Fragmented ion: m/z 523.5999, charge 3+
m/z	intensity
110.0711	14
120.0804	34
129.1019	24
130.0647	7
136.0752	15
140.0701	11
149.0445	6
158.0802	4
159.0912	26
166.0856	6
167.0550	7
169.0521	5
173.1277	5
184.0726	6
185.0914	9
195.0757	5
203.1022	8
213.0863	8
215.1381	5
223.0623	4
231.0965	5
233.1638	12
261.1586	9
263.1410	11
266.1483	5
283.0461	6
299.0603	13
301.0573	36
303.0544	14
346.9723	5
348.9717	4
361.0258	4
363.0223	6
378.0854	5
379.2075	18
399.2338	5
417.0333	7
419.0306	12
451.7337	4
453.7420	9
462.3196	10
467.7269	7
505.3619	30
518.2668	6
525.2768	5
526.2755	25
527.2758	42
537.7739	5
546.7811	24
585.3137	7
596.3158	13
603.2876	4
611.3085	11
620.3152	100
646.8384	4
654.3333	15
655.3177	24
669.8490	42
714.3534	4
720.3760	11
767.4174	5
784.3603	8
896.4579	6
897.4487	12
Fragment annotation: 166.0856 y1 +F | 379.2075 y3 +GR | 526.2755 y4 +F | 655.3177 y5 +E | 784.3603 y6 +E | 897.4487 y7 +L | 527.2758 y8++ +R | 620.3152 y9++ +W | 669.8490 y10++ +V | 720.3760 y11++ +T | 231.0965 b2 +ET | 518.2668 y8-H2O++ | 611.3085 y9-H2O++ | 213.0863 b2-H2O | 654.3333 b5-H2O | 767.4174 b6-H2O | 896.4579 b7-H2O | 203.1022 a2 | 399.2338 internal-RLE | 585.3137 internal-WRLE | 120.0804 F immonium | 159.0912 W immonium
Rank 1: ETVWRLEEFGRF - high
Molecular formula: C73H105N19O20
Theoretical neutral mass: 1567.7783 Da
Precursor mass error: -0.3 ppm
Bonds covered: 10 of 11
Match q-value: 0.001
Protein match: HLA class II histocompatibility antigen, DR alpha chain (HLA-DRA, P01903)
Protein positions: 65-76
Residues whose order the peaks leave open: G10-R11

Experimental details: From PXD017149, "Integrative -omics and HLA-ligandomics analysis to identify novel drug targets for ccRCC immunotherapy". In terms of species, the sample is from Homo sapiens. Sample details: material: tumor tissue; clinical group: clear cell renal cell carcinoma; extract: HLA class II peptides (Tü39 and L243 immunoprecipitation). No protease step here; the peptides were measured undigested. Spectra were acquired by HCD fragmentation; the instrument was LTQ Orbitrap.